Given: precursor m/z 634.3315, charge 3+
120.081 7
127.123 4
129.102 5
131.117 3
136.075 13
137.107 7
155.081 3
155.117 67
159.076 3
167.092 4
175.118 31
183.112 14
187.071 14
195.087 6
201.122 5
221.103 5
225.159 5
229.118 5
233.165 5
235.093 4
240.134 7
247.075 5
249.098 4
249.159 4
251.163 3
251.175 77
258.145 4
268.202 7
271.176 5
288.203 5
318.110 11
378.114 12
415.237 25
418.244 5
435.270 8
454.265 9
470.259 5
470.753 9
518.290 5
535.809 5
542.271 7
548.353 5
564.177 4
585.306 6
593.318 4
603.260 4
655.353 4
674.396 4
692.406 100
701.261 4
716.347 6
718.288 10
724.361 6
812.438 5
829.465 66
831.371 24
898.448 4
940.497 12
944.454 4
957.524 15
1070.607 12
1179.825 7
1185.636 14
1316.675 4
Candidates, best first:
1. [Delta:H(2)C(2)]-LKGEMMDLQHGSLFLR, 0.85
Modifications: an acetaldehyde adduct on the N-terminus
Calculated monoisotopic mass: 1899.9699 Da
Precursor error: +1.5 ppm
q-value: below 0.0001
Species: Homo sapiens
Precursor neutral mass: 1899.973 Da
Residues the ladder does not order: L1-K2, G3-E4, G11-S12
Ions assigned: 120.081 is immonium F, 159.076 is internal-GE-CO, 167.092 is internal-HG-CO, 175.118 is y1, 183.112 is internal-SL-H2O, 187.071 is internal-GE, 195.087 is internal-HG, 201.122 is internal-SL, 229.118 is internal-DL, 240.134 is internal-GSL-H2O, 247.075 is internal-MD, 251.175 is b2-NH3, 258.145 is internal-GSL, 268.202 is b2, 271.176 is y2-NH3, 288.203 is y2, 318.110 is internal-GEM, 378.114 is internal-MMD, 415.237 is y7++, 418.244 is y3-NH3, 435.270 is y3, 454.265 is b4, 470.259 is y8-H2O++, 470.753 is y8-NH3++, 535.809 is y9++, 548.353 is y4, 585.306 is b5, 593.318 is y10++, 674.396 is y6-H2O, 692.406 is y6, 716.347 is b6, 724.361 is y12++, 812.438 is y7-NH3, 829.465 is y7, 831.371 is b7, 940.497 is y8-NH3, 944.454 is b8, 957.524 is y8, 1070.607 is y9, 1185.636 is y10, 1316.675 is y11

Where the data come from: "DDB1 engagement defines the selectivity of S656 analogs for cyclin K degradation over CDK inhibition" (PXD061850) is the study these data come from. Species of origin: Homo sapiens. The sample: strain: OCI-AML5; material: cells. For digestion, trypsin was used. Tandem mass spectra were obtained on Q Exactive HF by means of HCD fragmentation.